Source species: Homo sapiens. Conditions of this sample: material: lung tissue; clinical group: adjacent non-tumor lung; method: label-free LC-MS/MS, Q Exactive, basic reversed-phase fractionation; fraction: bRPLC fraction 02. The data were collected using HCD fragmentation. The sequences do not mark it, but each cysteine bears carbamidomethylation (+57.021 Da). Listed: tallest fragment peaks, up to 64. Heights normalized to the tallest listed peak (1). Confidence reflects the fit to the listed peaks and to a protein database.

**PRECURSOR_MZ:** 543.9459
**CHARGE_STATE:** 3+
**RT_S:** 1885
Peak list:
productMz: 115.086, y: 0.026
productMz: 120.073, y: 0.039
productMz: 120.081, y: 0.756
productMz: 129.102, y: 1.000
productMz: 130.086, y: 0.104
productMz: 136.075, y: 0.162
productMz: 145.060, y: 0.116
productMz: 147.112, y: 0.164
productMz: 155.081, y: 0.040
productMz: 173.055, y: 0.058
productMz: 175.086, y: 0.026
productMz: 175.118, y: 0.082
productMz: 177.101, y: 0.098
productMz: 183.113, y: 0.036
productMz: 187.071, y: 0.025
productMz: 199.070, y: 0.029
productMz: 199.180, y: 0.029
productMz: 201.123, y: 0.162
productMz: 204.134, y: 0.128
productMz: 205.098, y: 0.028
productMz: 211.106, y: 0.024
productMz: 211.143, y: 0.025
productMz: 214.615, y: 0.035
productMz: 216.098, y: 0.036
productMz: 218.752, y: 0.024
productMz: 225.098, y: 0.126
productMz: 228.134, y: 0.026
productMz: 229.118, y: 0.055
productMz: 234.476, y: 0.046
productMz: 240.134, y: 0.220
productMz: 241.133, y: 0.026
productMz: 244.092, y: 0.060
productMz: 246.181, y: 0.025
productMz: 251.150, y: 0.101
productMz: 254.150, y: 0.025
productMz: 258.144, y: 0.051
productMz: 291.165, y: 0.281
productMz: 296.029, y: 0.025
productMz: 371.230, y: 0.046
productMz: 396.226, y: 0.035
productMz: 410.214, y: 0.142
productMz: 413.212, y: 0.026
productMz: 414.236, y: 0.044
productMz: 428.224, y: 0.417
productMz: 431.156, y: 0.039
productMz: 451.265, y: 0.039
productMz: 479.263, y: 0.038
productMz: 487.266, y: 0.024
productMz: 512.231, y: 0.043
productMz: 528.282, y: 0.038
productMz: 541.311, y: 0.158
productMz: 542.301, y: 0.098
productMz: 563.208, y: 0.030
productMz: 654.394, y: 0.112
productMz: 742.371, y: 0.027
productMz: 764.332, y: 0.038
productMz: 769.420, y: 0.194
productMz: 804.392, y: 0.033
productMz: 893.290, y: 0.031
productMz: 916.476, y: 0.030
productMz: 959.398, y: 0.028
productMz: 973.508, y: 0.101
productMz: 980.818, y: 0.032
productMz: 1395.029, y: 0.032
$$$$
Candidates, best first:
- (+43.01)-EKINEGFDLLHSGK	0.99
Modified residues: carbamylation on the N-terminus
Molecular formula: C71H112N20O24
Precursor error: +0.0 ppm
Measured neutral mass: 1628.816 Da
Residues whose order the peaks leave open: K2-I3
Explained peaks: 120.081 imm F; 129.102 y(1)-H2O; 130.086 y(1)-NH3; 145.060 a(1); 147.112 y(1); 173.055 b(1); 177.101 int. GF-CO; 187.071 int. EG; 201.123 int. DL-CO; 204.134 y(2); 205.098 int. GF; 214.615 y(4)^2+; 216.098 int. NE-CO; 225.098 int. HS; 228.134 int. IN; 229.118 int. DL; 244.092 int. NE; 251.150 int. LH; 291.165 y(3); 396.226 b(3)-H2O; 410.214 y(4)-H2O; 414.236 b(3); 428.224 y(4); 451.265 int. LLHS; 479.263 int. DLLH; 487.266 y(9)^2+; 528.282 b(4); 541.311 y(5); 654.394 y(6); 742.371 b(13)^2+; 769.420 y(7); 916.476 y(8); 959.398 b(8)-NH3; 973.508 y(9)